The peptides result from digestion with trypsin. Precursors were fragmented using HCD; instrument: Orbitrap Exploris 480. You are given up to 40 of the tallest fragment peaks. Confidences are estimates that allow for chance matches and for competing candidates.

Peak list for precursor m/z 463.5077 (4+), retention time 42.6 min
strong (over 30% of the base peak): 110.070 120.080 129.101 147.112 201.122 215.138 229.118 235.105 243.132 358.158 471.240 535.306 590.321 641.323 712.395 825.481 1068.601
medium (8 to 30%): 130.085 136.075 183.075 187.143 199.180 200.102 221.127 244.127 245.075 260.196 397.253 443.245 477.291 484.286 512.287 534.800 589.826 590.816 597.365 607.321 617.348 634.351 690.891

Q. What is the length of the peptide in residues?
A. Its length is 16 residues.

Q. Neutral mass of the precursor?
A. It is 1850.002 Da, since (m/z − 1.00728) × 4 gives that value.

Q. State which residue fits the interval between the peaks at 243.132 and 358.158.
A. The residue mass of aspartate (D) is 115.027, which matches the gap of 115.026.

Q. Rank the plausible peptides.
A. {"LEDLLAQN[+0.9840]KIDLSHIK": "98%"}

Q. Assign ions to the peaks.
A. 358.158 b(3), 201.122 internal-LS, 129.101 y(1)-H2O, 215.138 a(2), 110.070 Imm-H, 825.481 y(7), 590.321 y(10)-NH3(2+), 147.112 y(1), 712.395 y(6), 1068.601 y(9), 243.132 b(2), 229.118 internal-DL, 471.240 b(4), 535.306 y(9)(2+)+i, 534.800 y(9)(2+), 634.351 y(11)(2+), 477.291 y(8)(2+), 245.075 internal-ED, 244.127 internal-N[+0.9840]K, 597.365 y(5), 130.085 y(1)-NH3, 589.826 y(10)-H2O(2+), 443.245 a(4), 260.196 y(2), 690.891 y(12)(2+), 484.286 y(4), 200.102 internal-AQ, 397.253 y(3)

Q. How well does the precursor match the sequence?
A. m/z (calc) = 463.5110; error = -7.1 ppm.

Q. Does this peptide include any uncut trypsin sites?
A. 1 in total, after K9.